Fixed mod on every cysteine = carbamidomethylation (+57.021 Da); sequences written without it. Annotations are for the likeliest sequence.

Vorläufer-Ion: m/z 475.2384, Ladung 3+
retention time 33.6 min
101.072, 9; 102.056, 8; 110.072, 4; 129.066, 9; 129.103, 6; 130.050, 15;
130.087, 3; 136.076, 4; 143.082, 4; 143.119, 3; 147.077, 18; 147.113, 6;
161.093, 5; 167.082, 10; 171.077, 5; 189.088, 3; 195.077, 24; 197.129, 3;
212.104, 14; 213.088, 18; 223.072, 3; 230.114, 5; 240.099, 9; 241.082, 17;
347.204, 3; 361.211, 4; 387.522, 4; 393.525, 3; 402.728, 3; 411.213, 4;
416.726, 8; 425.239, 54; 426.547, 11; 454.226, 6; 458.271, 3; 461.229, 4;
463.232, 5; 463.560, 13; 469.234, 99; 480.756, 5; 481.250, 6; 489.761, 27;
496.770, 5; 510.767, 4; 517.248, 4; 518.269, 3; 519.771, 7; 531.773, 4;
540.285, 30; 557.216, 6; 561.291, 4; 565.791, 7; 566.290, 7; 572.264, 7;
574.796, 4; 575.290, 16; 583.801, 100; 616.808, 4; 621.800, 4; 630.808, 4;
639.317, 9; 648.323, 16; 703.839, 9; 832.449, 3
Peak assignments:
y9++	583.801
precursor-H2O+++	469.234
y6++	425.239
y8++	540.285
y7++	489.761
y1	147.077
b2-NH3	241.082
y9-NH3++	575.290
y10++	648.323
y1-NH3	130.050
y1-H2O	129.066
b10++	639.317
a1	101.072
b2-H2O	240.099
y6-NH3++	416.726
immonium E	102.056
y7-NH3++	481.250
internal-ST-CO	161.093
a2	230.114
y7-H2O++	480.756
internal-ST-H2O	171.077
y9-H2O++	574.796
y8-NH3++	531.773
b10-NH3++	630.808
immonium Y	136.076
internal-ST	189.088
y6-NH3	832.449
Sequence: QESTEYRRQVQ (0.99)
Modified residues: none
Monoisotopic mass: 1422.6852 Da
Precursor error: +5.8 ppm
Protein: Vimentin (VIM, P08670)
Location: 314-324
Protein's organism: Homo sapiens
Precursor neutral mass: 1422.693 Da
Order not fixed by the main ion series: Y6-V10

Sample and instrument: Material from Homo sapiens was analysed. Recorded for this sample: material: colorectal tissue, microdissected cells (FFPE); clinical group: cancer. Dissociation method: HCD.